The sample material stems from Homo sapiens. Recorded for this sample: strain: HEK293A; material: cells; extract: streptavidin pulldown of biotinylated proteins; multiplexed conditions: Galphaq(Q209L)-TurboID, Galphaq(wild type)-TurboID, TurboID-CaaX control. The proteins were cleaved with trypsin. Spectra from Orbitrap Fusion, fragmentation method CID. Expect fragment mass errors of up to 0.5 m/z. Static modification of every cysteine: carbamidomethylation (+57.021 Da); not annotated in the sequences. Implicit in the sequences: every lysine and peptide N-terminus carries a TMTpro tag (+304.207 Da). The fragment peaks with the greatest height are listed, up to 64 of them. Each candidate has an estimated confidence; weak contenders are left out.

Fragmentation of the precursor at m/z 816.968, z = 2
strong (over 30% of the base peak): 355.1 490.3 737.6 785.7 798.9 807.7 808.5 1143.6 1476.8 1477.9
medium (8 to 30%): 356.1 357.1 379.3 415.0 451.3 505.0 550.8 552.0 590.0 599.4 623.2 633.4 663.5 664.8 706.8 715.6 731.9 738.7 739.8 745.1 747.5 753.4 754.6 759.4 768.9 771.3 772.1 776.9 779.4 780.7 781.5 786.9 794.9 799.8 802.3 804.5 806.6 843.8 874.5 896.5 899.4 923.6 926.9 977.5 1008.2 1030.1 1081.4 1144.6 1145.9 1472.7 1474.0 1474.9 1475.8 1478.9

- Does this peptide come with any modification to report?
  No modification to report.

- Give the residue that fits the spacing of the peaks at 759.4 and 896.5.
  The separation is 137.1, consistent with histidine (H) at residue mass 137.1.

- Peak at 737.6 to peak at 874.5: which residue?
  The interval measures 136.9 and matches histidine (H), residue mass 137.1.

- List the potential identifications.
  GQPATHGQTK (probable, 95%)

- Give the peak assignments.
  451.3 y1; 490.3 b2; 737.6 y4; 738.7 y4 13C; 759.4 b5; 807.7 parent-H2O++; 874.5 y5; 896.5 b6; 1143.6 y8; 1144.6 y8 13C

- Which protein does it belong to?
  Large ribosomal subunit protein uL3m (MRPL3, P09001), residues 226 to 235.

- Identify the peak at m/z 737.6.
  The annotation at m/z 737.6 is y4, which stands for the last 4 residues (GQTK), charge 1+.

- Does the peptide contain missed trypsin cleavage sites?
  No missed cleavages.